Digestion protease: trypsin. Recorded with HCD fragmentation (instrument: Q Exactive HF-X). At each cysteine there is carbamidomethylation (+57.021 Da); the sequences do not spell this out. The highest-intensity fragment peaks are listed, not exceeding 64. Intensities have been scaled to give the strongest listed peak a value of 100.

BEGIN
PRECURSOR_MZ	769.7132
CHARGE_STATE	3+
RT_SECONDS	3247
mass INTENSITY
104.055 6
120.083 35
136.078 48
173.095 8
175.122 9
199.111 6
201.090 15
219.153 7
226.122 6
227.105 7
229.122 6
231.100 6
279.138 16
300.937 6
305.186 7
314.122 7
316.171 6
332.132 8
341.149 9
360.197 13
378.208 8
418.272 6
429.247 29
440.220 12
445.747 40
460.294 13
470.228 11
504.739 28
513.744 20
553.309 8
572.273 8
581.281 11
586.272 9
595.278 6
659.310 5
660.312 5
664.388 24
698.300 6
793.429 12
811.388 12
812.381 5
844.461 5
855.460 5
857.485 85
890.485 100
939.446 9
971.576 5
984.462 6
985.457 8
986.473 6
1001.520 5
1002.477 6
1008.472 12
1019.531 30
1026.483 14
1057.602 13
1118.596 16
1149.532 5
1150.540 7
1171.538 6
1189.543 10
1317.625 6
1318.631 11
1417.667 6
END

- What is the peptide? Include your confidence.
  {"M[Oxidation]GDIGHAIQSYVEPEGFSVVR": 0.90}

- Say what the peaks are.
  175.122 (y1), 460.294 (y4), 664.388 (y6), 793.429 (y7), 890.485 (y8), 445.747 (y8^2), 1019.531 (y9), 1118.596 (y10), 698.300 (b7), 811.388 (b8), 939.446 (b9), 470.228 (b9^2), 1026.483 (b10), 513.744 (b10^2), 1189.543 (b11), 595.278 (b11^2), 1417.667 (b13), 1001.520 (y9-H2O), 1008.472 (b10-H2O), 504.739 (b10-H2O^2), 1171.538 (b11-H2O), 586.272 (b11-H2O^2), 199.111 (int EP-CO), 227.105 (int EP), 229.122 (int DI), 104.055 (imm(M)), 120.083 (imm(F)), 136.078 (imm(Y))
Probably mixed in: EAMMGRPGATFVSIPQDVISAK, 3+, precursor 769.07. Ions: 201.090 (b2), 305.186 (y3), 332.132 (b3), 418.272 (y4), 857.485 (y8), 1057.602 (y10), 1149.532 (b11)